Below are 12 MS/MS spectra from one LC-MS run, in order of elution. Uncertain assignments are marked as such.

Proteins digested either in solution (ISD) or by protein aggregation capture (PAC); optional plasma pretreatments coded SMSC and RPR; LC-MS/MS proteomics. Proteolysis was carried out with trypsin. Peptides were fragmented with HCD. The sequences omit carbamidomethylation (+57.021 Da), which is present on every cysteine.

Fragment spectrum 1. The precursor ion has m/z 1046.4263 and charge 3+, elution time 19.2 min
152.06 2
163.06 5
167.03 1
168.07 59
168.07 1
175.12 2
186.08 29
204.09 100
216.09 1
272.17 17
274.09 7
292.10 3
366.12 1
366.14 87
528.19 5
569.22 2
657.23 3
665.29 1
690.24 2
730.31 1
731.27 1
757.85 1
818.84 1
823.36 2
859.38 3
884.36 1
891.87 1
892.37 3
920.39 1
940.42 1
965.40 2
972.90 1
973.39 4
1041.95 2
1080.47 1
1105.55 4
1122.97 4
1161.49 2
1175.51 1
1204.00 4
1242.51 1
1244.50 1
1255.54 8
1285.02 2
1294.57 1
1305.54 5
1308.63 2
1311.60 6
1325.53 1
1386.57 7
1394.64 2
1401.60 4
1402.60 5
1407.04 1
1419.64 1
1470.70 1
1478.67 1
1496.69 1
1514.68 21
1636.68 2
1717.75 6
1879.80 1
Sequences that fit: not identified
Precursor neutral mass: 3136.257 Da

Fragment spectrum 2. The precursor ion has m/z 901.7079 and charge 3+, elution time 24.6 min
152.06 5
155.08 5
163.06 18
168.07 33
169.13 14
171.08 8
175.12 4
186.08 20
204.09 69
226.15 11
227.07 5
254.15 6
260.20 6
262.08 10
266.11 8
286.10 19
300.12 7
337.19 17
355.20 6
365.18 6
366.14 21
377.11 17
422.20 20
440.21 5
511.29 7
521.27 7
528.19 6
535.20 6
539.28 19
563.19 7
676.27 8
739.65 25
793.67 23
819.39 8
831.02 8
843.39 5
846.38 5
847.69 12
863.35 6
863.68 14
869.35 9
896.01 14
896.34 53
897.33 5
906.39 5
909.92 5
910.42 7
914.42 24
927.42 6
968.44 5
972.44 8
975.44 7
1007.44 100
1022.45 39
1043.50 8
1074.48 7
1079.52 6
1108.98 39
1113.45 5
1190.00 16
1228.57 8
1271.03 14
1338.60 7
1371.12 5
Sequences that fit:
1. TCDWLPKPN[Glycan:HexNAc2Hex3]M[Oxidation]SASCK, probability 90%
PTMs: an N-glycan of composition HexNAc2Hex3 on N9 and oxidation on M10 | Backbone bonds with an ion: 4 of 14 | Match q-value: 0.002 | Precursor neutral mass: 2702.102 Da
Fragment annotation:
  168.07 HexNAc-2H2O
  186.08 HexNAc-H2O
  204.09 HexNAc
  226.15 internal PK
  262.08 b2
  366.14 HexHexNAc
  377.11 b3
  528.19 Hex2HexNAc
  535.20 a4
  563.19 b4
  676.27 b5
  739.65 Y2^3
  793.67 Y3^3
  846.38 y14-H2O^2
  847.69 Y4^3
  1007.44 Y1^2
  1108.98 Y2^2
  1190.00 Y3^2
  1271.03 Y4^2

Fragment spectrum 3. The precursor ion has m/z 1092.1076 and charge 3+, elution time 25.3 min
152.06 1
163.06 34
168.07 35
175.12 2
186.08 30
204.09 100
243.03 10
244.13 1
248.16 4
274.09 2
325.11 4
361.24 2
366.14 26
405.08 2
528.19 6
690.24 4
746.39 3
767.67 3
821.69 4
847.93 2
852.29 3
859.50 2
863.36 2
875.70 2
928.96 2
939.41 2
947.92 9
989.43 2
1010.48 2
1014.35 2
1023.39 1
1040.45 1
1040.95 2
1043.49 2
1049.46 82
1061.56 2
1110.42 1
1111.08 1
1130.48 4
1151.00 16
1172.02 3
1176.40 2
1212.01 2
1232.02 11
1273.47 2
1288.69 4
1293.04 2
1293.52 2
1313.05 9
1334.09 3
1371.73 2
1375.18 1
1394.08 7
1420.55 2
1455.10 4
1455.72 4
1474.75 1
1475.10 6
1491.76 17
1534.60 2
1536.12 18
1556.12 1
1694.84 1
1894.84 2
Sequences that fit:
1. KDTCTQECSYFN[Glycan:HexNAc2Hex6]ITK via the M+1 peak, probability 90%
PTMs: an N-glycan of composition HexNAc2Hex6 on N12 | Backbone bonds with an ion: 8 of 14 | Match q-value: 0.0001 | Precursor neutral mass: 3273.301 Da (M+1 peak)
Fragment annotation:
  168.07 HexNAc-2H2O
  186.08 HexNAc-H2O
  204.09 HexNAc
  244.13 b2
  248.16 y2
  361.24 y3
  366.14 HexHexNAc
  528.19 Hex2HexNAc
  767.67 Y2^3
  821.69 Y3^3
  863.36 b7
  875.70 Y4^3
  947.92 Y0^2
  1023.39 b8
  1049.46 Y1^2
  1110.42 b9
  1151.00 Y2^2
  1232.02 Y3^2
  1273.47 b10
  1313.05 Y4^2
  1394.08 Y5^2
  1420.55 b11
  1534.60 b12
  1894.84 Y0

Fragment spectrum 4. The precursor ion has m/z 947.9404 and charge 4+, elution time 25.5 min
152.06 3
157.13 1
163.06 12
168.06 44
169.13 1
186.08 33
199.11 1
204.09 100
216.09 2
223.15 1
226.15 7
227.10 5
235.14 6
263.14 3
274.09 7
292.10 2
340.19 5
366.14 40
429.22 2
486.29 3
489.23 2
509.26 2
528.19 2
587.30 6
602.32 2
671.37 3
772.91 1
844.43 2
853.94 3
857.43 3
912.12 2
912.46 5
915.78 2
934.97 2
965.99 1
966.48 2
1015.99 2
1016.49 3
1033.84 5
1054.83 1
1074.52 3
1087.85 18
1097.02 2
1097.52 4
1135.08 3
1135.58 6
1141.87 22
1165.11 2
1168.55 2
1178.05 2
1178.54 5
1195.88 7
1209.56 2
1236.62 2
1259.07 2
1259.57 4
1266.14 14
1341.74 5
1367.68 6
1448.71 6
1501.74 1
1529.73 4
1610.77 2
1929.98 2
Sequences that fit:
1. VYPELPKPSISSNNSKPVEDK with an N-glycan of about 1461 Da, composition not settled, probability 90%
Precursor neutral mass: 3787.732 Da
Fragment annotation:
  168.06 HexNAc-2H2O
  186.08 HexNAc-H2O
  199.11 internal PE-CO
  204.09 HexNAc
  226.15 internal PK
  227.10 internal PE
  235.14 a2
  263.14 b2
  340.19 internal PEL
  366.14 HexHexNAc
  489.23 b4
  528.19 Hex2HexNAc
  587.30 y5
  602.32 b5
  844.43 Y1^3
  912.12 Y2^3
  912.46 Y2^3+i
  1266.14 Y1^2
  1367.68 Y2^2
  1448.71 Y3^2
  1501.74 y14
  1529.73 Y4^2
  1610.77 Y5^2

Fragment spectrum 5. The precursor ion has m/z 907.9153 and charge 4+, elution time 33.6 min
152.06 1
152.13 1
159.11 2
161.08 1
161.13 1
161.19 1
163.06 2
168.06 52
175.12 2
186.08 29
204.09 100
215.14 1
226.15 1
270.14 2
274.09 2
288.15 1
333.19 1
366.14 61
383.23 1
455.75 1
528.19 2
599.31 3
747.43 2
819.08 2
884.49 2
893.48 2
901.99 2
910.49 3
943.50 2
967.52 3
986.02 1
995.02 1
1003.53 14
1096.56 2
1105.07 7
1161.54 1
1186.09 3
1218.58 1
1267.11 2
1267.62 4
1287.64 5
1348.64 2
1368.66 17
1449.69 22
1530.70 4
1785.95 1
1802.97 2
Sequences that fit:
1. SVTLQIYN[Glycan:HexNAc5Hex5]HSLTLSAR, probability 90%
PTMs: an N-glycan of composition HexNAc5Hex5 on N8 | Backbone bonds with an ion: 5 of 15 | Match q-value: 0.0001 | Precursor neutral mass: 3627.632 Da
Fragment annotation:
  159.11 a2
  168.06 HexNAc-2H2O
  175.12 y1
  186.08 HexNAc-H2O
  204.09 HexNAc
  215.14 internal TL
  270.14 b3-H2O
  288.15 b3
  333.19 y3
  366.14 HexHexNAc
  383.23 b4-H2O
  528.19 Hex2HexNAc
  747.43 y7
  884.49 y8
  901.99 Y0^2
  1003.53 Y1^2
  1105.07 Y2^2
  1186.09 Y3^2
  1267.11 Y4^2
  1267.62 Y4^2+i
  1802.97 Y0

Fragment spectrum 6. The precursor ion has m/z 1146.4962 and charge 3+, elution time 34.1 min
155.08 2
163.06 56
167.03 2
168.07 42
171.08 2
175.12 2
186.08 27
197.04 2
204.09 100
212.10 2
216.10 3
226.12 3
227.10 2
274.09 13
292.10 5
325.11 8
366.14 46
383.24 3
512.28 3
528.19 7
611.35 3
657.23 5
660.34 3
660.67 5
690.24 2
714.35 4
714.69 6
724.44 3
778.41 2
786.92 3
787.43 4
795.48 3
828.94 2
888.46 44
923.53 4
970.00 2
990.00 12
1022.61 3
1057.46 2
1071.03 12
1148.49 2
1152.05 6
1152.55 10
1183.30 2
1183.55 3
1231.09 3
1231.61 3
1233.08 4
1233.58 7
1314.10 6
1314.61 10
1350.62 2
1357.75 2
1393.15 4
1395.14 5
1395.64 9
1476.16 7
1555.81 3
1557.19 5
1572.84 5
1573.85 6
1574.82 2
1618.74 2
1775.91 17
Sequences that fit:
1. TNSTFVQALVEHVK, glycosylated (about 1865 Da of glycan, composition uncertain), probability 90%
Precursor neutral mass: 3436.467 Da
Fragment annotation:
  168.07 HexNAc-2H2O
  186.08 HexNAc-H2O
  204.09 HexNAc
  216.10 b2
  366.14 HexHexNAc
  383.24 y3
  512.28 y4
  528.19 Hex2HexNAc
  611.35 y5
  660.34 Y2^3
  660.67 Y2^3+i
  714.35 Y3^3
  714.69 Y3^3+i
  724.44 y6
  786.92 Y0^2
  787.43 Y0^2+i
  795.48 y7
  888.46 Y1^2
  923.53 y8
  990.00 Y2^2
  1022.61 y9
  1071.03 Y3^2
  1152.05 Y4^2
  1152.55 Y4^2+i
  1233.08 Y5^2
  1233.58 Y5^2+i
  1357.75 y12
  1572.84 Y0
  1573.85 Y0+i
  1775.91 Y1

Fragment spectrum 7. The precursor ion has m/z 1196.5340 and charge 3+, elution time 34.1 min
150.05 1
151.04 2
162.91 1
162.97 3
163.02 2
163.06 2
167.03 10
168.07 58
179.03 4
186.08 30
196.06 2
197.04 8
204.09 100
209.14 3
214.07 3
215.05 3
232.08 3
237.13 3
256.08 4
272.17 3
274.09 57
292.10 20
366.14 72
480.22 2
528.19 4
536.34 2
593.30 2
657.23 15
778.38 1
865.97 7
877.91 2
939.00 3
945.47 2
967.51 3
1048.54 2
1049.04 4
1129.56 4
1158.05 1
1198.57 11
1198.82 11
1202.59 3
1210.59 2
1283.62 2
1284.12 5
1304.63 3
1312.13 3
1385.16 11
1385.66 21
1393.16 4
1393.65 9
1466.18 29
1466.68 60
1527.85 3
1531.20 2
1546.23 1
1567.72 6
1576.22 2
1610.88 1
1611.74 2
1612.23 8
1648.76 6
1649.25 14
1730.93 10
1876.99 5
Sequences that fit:
1. HVNEIN[Glycan:HexNAc4Hex5Fuc1NeuAc1]ATIYLLK, probability 90%
PTMs: an N-glycan of composition HexNAc4Hex5Fuc1NeuAc1 on N6 | Backbone bonds with an ion: 5 of 12 | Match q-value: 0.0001 | Precursor neutral mass: 3586.580 Da
Fragment annotation:
  168.07 HexNAc-2H2O
  186.08 HexNAc-H2O
  204.09 HexNAc
  209.14 a2
  237.13 b2
  274.09 NeuAc-H2O
  292.10 NeuAc
  366.14 HexHexNAc
  480.22 b4
  528.19 Hex2HexNAc
  536.34 y4
  593.30 b5
  657.23 HexHexNAcNeuAc
  778.38 b7
  865.97 Y1^2
  939.00 Y1+Fuc^2
  967.51 Y2^2
  1048.54 Y3^2
  1049.04 Y3^2+i
  1129.56 Y4^2
  1210.59 Y5^2
  1527.85 Y0
  1730.93 Y1
  1876.99 Y1+Fuc

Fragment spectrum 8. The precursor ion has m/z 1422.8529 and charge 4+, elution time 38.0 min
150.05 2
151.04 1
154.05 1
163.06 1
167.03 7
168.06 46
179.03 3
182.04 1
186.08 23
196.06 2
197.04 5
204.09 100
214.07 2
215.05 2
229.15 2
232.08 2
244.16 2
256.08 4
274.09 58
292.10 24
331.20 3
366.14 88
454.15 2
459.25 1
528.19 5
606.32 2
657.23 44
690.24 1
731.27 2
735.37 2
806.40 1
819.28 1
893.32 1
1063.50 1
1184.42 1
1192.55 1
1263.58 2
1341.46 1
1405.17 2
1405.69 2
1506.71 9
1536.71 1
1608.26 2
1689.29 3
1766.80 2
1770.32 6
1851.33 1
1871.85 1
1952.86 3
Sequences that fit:
1. LPTQNITFQTESSVAEQEAEFQSPK with an N-glycan of about 2879 Da, composition not settled, probability 90%
Precursor neutral mass: 5687.382 Da
Fragment annotation:
  168.06 HexNAc-2H2O
  186.08 HexNAc-H2O
  204.09 HexNAc
  244.16 y2
  274.09 NeuAc-H2O
  292.10 NeuAc
  331.20 y3
  366.14 HexHexNAc
  459.25 y4
  528.19 Hex2HexNAc
  606.32 y5
  657.23 HexHexNAcNeuAc
  735.37 y6
  806.40 y7
  1063.50 y9
  1192.55 y10
  1263.58 y11
  1405.17 Y0^2
  1506.71 Y1^2
  1536.71 y14
  1608.26 Y2^2
  1689.29 Y3^2
  1766.80 y16
  1770.32 Y4^2
  1851.33 Y5^2

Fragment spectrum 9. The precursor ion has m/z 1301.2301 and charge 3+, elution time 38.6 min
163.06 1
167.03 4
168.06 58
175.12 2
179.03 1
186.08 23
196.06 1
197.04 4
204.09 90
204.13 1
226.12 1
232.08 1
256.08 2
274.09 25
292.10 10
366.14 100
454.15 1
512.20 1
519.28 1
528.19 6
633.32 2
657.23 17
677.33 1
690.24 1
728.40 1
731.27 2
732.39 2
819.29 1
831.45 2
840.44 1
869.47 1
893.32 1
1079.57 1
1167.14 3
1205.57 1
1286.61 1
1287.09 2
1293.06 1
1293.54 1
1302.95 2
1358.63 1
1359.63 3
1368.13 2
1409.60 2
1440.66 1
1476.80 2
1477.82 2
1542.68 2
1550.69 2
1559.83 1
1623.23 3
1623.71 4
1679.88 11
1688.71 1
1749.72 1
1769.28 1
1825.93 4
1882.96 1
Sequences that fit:
1. VAN[Glycan:HexNAc5Hex6Fuc1NeuAc1]LTFVVNSLDGK, probability 90%
PTMs: an N-glycan of composition HexNAc5Hex6Fuc1NeuAc1 on N3 | Backbone bonds with an ion: 6 of 13 | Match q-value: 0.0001 | Precursor neutral mass: 3900.668 Da
Fragment annotation:
  168.06 HexNAc-2H2O
  186.08 HexNAc-H2O
  204.09 HexNAc
  204.13 y2
  274.09 NeuAc-H2O
  292.10 NeuAc
  366.14 HexHexNAc
  512.20 HexHexNAcFuc
  519.28 y5
  528.19 Hex2HexNAc
  633.32 y6
  657.23 HexHexNAcNeuAc
  728.40 b7-NH3
  732.39 y7
  831.45 y8
  840.44 Y1^2
  1079.57 y10
  1476.80 Y0
  1679.88 Y1
  1825.93 Y1+Fuc
  1882.96 Y2

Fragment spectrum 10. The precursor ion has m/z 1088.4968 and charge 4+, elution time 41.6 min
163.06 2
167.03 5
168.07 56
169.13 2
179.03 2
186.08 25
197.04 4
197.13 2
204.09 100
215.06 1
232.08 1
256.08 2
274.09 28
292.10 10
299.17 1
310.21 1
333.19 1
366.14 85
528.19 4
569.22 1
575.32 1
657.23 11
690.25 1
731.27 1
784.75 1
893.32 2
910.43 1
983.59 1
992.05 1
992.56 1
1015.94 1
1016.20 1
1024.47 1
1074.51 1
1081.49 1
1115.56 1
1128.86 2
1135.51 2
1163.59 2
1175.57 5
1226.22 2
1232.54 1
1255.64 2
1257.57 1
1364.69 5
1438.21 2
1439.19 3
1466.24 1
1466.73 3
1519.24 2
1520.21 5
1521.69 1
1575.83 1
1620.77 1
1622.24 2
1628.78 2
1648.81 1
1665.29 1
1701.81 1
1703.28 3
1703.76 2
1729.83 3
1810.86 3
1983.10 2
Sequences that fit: unknown
Precursor neutral mass: 4349.958 Da

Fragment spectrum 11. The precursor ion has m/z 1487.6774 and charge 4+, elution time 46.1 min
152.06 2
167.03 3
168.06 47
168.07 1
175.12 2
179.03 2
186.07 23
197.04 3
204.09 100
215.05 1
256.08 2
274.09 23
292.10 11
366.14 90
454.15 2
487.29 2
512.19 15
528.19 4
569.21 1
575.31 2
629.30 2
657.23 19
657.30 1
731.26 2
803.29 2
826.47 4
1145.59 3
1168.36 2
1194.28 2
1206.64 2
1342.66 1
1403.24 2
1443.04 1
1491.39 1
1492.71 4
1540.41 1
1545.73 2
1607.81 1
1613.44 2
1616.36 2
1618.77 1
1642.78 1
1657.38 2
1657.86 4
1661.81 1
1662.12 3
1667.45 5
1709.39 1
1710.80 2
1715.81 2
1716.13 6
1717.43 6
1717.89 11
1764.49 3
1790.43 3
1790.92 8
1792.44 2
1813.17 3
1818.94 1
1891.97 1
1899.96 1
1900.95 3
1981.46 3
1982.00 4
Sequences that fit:
1. TAGWNVPIGTLRPFLN[Glycan:HexNAc5Hex6Fuc1NeuAc2]WTGPPEPIEAAVAR via the M+1 peak, probability 90%
PTMs: an N-glycan of composition HexNAc5Hex6Fuc1NeuAc2 on N16 | Backbone bonds with an ion: 7 of 29 | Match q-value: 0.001 | Precursor neutral mass: 5946.680 Da (M+1 peak)
Fragment annotation:
  168.06 HexNAc-2H2O
  175.12 y1
  186.07 HexNAc-H2O
  204.09 HexNAc
  274.09 NeuAc-H2O
  292.10 NeuAc
  366.14 HexHexNAc
  487.29 y5
  512.19 HexHexNAcFuc
  528.19 Hex2HexNAc
  575.31 y11^2
  629.30 b6
  657.23 HexHexNAcNeuAc
  826.47 y8
  1206.64 y12
  1607.81 y15
  1818.94 Y2^2
  1899.96 Y3^2

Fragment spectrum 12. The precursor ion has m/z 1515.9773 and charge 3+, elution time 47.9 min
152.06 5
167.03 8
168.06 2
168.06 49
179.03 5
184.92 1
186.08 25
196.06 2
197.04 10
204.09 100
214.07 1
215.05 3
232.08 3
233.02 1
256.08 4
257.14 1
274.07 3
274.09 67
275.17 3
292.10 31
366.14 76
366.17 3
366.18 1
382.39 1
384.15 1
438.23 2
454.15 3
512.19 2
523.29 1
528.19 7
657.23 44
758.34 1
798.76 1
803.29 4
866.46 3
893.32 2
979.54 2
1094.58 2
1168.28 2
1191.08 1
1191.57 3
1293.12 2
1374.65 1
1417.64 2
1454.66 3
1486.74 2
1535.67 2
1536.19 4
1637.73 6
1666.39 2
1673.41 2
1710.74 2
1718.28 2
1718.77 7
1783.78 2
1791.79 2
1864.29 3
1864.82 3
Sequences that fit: no confident match
Precursor neutral mass: 4544.910 Da